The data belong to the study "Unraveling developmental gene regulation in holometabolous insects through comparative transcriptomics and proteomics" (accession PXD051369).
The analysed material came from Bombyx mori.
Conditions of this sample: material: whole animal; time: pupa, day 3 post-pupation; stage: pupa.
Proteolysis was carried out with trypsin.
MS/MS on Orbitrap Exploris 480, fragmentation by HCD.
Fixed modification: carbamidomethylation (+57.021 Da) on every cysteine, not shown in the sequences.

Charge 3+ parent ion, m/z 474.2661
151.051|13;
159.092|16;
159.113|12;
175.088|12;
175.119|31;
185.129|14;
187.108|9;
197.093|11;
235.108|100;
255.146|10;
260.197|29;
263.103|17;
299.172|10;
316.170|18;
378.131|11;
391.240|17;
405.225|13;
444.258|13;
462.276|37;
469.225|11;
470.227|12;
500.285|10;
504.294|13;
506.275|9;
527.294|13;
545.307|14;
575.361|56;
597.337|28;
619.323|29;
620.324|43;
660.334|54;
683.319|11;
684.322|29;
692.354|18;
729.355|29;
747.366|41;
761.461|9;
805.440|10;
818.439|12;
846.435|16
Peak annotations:
m/z 260.197: y_2
m/z 391.240: y_3
m/z 462.276: y_4
m/z 575.361: y_5
m/z 761.461: y_7
m/z 444.258: b_4
m/z 545.307: b_5
m/z 660.334: b_6
m/z 747.366: b_7
m/z 846.435: b_8
m/z 527.294: b_5-H2O
m/z 729.355: b_7-H2O
m/z 818.439: a_8
m/z 316.170: internal LAM
Top hit: RLSSTDSVLAMLK (0.99)
PTMs: none
Molecular formula: C60H109N17O20S
Calculated mass: 1419.7755 Da
Cleavages seen: 8 of 12
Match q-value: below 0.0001
Observed mass: 1419.776 Da